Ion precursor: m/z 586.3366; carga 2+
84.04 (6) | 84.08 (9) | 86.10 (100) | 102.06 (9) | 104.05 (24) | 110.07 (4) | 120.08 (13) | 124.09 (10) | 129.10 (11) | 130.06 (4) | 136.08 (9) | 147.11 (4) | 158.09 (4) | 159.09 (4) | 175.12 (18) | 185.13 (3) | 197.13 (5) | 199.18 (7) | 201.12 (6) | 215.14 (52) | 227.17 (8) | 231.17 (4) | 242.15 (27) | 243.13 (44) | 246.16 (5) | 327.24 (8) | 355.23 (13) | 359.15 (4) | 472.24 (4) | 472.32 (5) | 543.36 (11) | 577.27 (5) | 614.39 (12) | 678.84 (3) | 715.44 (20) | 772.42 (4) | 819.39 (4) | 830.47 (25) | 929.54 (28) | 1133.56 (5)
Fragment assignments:
175.12: y1 +R
246.16: y2 +A
472.32: y4 +LI
614.39: y6 +AA
715.44: y7 +T
830.47: y8 +D
929.54: y9 +V
243.13: b2 +LE
158.09: y1-NH3
215.14: a2
185.13: int AL
199.18: int LI-CO
227.17: int LI
359.15: int DTAA
84.04: E-H2O immonium
86.10: L/I immonium
102.06: E immonium
Ranking:
* LEVDTAALIAR	near certain
Modified residues: none
Elemental formula: C51H90N14O17
Error: -1.9 ppm
Matched intensity: 65%
Protein match: Putative Cytochrome c (NITMOv2_3943, A0A0K2GH87)
Residues: 67-77
Measured neutral mass: 1170.659 Da
Stretches of unproven order: L1-E2

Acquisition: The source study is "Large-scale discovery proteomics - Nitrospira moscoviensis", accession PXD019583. organism=Nitrospira moscoviensis. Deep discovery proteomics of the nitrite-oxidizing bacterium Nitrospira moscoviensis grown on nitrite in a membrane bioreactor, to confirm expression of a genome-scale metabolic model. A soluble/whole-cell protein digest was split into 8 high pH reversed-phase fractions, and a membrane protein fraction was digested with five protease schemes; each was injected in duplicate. Conditions of this sample: run type: fraction series; strain: M-1; genome: NZ_CP011801.1; material: cells; medium: NOB mineral salts medium with nitrite; setting: membrane bioreactor, steady state; extract: soluble protein fraction, high pH reversed-phase fractionated; fraction: high pH fraction 4. Enzyme: trypsin. The data come from Q Exactive.